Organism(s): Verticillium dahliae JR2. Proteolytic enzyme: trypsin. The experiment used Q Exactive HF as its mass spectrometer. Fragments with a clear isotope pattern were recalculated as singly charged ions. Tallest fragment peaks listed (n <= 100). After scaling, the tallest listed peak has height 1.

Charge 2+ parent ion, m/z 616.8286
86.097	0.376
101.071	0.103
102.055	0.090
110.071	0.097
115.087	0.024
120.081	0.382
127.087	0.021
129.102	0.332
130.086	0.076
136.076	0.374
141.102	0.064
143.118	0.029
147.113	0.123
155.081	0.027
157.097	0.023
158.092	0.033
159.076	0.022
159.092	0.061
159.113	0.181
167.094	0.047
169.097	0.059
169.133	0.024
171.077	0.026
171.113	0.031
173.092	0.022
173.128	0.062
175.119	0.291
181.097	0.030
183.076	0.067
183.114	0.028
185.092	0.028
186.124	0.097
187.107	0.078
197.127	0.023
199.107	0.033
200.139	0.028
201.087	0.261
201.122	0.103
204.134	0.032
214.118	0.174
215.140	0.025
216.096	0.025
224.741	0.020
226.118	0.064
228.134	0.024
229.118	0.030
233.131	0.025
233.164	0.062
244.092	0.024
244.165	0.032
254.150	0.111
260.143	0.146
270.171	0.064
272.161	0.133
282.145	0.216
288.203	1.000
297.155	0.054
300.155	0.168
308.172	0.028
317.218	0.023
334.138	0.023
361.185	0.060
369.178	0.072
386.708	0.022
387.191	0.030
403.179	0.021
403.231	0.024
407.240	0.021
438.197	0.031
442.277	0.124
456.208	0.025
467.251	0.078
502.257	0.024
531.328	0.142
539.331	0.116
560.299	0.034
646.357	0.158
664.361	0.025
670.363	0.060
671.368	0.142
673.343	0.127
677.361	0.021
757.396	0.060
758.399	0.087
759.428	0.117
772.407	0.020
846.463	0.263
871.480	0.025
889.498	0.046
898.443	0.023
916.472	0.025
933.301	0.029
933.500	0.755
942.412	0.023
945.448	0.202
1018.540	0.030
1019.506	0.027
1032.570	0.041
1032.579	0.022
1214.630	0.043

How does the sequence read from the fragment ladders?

The precursor at m/z 616.8286 with charge 2+ has a neutral mass of 1231.643 Da.

y series, read from the C-terminus, starting from water plus a proton (19.018):
y1 175.119: +156.101 = R
y2 288.203: +113.084 = L/I
y3 403.231: +115.028 = D
y4 531.328: +128.097 = K
y5 646.357: +115.029 = D
y6 759.428: +113.071 = L/I
y7 846.463: +87.035 = S
y8 933.500: +87.037 = S
y9 1032.570: +99.070 = V
From the final y ion to the whole peptide (MH+): 200.08 = a gap (could be A + E, in either order)

b series, N-terminal residue first, counted from a proton (1.007):
b2 201.087: +200.080 = a gap (could be A + E, in either order)
b3 300.155: +99.068 = V
b4 387.191: +87.036 = S
b ion 945.448: +558.257 = a stretch that the mass alone does not identify
How far from the last b ion to MH+ minus water? 269.19 = a gap (could be L/I + R, in either order)

So far the sequence reads <gap 200.080>VSSLDKDLR, with masses in place of the unread parts. I and L are not distinguished.

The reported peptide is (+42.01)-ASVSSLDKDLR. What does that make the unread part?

(+42.01)-AS accounts for the 200.080 gap (calc. 200.080).
Total: 1231.641 Da calculated, 1231.643 Da from the precursor.

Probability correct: 99%
Explained peaks: 175.119 = y1 +R, 288.203 = y2 +L, 403.231 = y3 +D, 531.328 = y4 +K, 646.357 = y5 +D, 759.428 = y6 +L, 846.463 = y7 +S, 933.500 = y8 +S, 467.251 = y8++, 1032.570 = y9 +V, 560.299 = y10++ +S, 201.087 = b2 +(+42.01)-AS, 300.155 = b3 +V, 387.191 = b4 +S, 945.448 = b9, 158.092 = y1-NH3, 916.472 = y8-NH3, 183.076 = b2-H2O, 282.145 = b3-H2O, 369.178 = b4-H2O, 456.208 = b5-H2O, 173.092 = a2, 272.161 = a3, 159.113 = internal SV-CO, 169.097 = internal SV-H2O, 173.128 = internal SL-CO, 183.114 = internal SL-H2O, 187.107 = internal SV, 201.122 = internal SL, 229.118 = internal LD, 86.097 = Imm-L/I